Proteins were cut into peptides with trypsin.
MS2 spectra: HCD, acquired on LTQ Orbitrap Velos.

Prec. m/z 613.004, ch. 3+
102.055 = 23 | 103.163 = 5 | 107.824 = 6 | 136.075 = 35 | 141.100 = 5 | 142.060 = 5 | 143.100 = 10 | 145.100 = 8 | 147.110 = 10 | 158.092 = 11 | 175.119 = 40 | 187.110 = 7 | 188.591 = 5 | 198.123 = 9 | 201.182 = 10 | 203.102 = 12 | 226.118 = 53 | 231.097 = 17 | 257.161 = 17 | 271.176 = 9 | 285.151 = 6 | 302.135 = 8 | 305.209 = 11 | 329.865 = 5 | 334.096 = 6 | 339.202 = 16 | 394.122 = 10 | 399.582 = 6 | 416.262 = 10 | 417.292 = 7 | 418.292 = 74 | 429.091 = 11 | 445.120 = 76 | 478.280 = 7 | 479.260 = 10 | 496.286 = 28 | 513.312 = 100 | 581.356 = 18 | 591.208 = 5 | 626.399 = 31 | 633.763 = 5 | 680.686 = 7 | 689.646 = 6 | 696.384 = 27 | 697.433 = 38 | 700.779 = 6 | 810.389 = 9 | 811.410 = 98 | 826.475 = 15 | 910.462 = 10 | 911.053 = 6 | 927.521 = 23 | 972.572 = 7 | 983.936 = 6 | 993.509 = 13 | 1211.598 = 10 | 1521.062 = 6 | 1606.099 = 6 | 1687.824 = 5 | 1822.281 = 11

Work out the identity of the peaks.
102.06 = imm. E, 136.08 = imm. Y, 158.09 = y1-NH3, 175.12 = y1, 198.12 = internal PQ-CO, 203.10 = internal TE-CO, 226.12 = internal PQ, 231.10 = internal TE, 257.16 = y4^2, 271.18 = y2-NH3, 302.14 = internal TEA, 305.21 = whole tag, 339.20 = internal LPQ, 394.12 = internal YDD, 416.26 = y3, 418.29 = b1, 496.29 = y4-NH3, 513.31 = y4, 581.36 = b2, 626.40 = y5, 696.38 = b3, 697.43 = y6, 811.41 = b4, 826.48 = y7, 910.46 = b5, 927.52 = y8, 993.51 = b6-H2O, 1211.60 = b8

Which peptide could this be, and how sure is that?
[iTRAQ8plex]-LYDDVTEALPQLR
Confidence: almost certain
Could also be: none in contention

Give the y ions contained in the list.
y1, y3, y4, y5, y6, y7 and y8.

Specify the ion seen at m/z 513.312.
Peak at m/z 513.312, assigned y4: the last 4 residues (PQLR), charge 1+.

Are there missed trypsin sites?
No missed sites.

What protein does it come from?
Probable proline--tRNA ligase, mitochondrial (Pars2, Q5M7W7, Rattus norvegicus), residues 393 to 405.